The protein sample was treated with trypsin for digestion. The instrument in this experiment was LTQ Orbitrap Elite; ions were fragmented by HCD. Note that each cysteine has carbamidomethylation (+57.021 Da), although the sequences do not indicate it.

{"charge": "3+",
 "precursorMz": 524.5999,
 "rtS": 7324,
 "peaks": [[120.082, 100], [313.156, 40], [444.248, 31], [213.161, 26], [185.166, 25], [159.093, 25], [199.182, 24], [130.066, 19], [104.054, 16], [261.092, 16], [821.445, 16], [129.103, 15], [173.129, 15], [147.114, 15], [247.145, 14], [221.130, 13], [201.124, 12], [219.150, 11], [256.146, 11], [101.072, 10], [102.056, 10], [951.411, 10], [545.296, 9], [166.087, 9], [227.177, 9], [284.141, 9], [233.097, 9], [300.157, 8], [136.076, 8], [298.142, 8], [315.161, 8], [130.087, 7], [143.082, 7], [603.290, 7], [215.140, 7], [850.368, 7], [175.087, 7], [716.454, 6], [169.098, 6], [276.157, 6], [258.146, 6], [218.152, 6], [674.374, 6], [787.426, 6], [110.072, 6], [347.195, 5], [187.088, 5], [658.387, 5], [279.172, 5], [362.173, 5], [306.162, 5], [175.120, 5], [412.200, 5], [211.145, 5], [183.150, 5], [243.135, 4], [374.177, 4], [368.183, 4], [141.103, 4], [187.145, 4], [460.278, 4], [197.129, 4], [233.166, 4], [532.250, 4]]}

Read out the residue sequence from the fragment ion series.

Converting the precursor at m/z 524.5999 (3+) to neutral mass gives 1570.778 Da.

y ladder (C-terminus first), start = water + proton (19.018):
y1 147.114: +128.096 = K
y2 276.157: +129.043 = E
y3 347.195: +71.038 = A
y4 444.248: +97.053 = P
y5 545.296: +101.048 = T
y6 658.387: +113.091 = L/I
y7 787.426: +129.039 = E
Subtract the last y ion from the whole peptide (MH+): 784.36 = a gap (residues unknown)

b ladder (N-terminus first), start = proton (1.007):
b2 261.092: +260.085 = a gap that may be E + M (this step gives no order)
b3 374.177: +113.085 = L/I

Given the precursor mass, the b ion at 374.177 and the y ion at 787.426 break bonds that are 411.19 apart: a gap (residues unknown)

Combined: (260.085 Da)L(411.19 Da)ELTPAEK. These steps give only the mass of each gap. Mass does not tell L from I, so L stands for either.

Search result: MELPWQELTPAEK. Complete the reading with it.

260.085: ME, 260.083 by calculation
411.19: PWQ, 411.191 by calculation
The whole peptide comes to 1570.770 Da, against 1570.778 measured.

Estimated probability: 0.99
Labelled peaks:
imm(Q) 101.072
imm(E) 102.056
imm(M) 104.054
y1-18 129.103
y1-17 130.087
y1 147.114
imm(W) 159.093
a2 233.097
y2-18 258.146
b2 261.092
y2 276.157
internal-PAE 298.142
y3 347.195
b3 374.177
internal-PWQ 412.200
y4 444.248
y5 545.296
y6 658.387
y7 787.426